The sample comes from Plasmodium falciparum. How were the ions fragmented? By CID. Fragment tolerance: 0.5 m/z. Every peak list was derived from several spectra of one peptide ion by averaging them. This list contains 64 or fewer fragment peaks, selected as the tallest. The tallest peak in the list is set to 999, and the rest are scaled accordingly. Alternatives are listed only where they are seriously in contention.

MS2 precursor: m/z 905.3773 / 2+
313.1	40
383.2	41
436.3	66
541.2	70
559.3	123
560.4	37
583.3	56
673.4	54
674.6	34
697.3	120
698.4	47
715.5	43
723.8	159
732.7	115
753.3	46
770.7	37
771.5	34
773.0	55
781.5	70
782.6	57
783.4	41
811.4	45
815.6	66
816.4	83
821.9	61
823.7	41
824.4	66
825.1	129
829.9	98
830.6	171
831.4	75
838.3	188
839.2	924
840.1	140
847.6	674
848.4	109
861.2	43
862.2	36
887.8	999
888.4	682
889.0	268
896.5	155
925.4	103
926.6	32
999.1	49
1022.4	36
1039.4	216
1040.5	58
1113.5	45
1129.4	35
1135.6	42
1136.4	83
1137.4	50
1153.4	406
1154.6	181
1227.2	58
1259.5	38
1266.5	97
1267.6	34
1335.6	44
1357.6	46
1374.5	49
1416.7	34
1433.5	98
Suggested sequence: FTQS(ph)LNNNNNM(ox)STTK
Match probability: 90%
Next best: FT(ph)QSLNNNNNM(ox)STTK, 10%
Modified residues: phosphorylation on S4 and oxidation on M11
Calculated mass: 1808.7400 Da
Intensity explained: 28%
Backbone bonds with an ion: 9 of 14
Ion assignments, assuming the first: 436.3 = y4 | 559.3 = b5-H3PO4 | 560.4 = b5-H3PO4 isotope | 583.3 = y5 | 673.4 = b6-H3PO4 | 697.3 = y6 | 698.4 = y6 isotope | 753.3 = b6-H2O | 811.4 = y7 | 896.5 = precursor-H2O^2 | 925.4 = y8 | 926.6 = y8 isotope | 1022.4 = y9-NH3 | 1039.4 = y9 | 1040.5 = y9 isotope | 1113.5 = b9 | 1129.4 = b10-H3PO4 | 1136.4 = y10-NH3 | 1137.4 = y10-NH3 isotope | 1153.4 = y10 | 1154.6 = y10 isotope | 1266.5 = y11 | 1267.6 = y11 isotope | 1335.6 = y12-H3PO4 | 1374.5 = b11 | 1433.5 = y12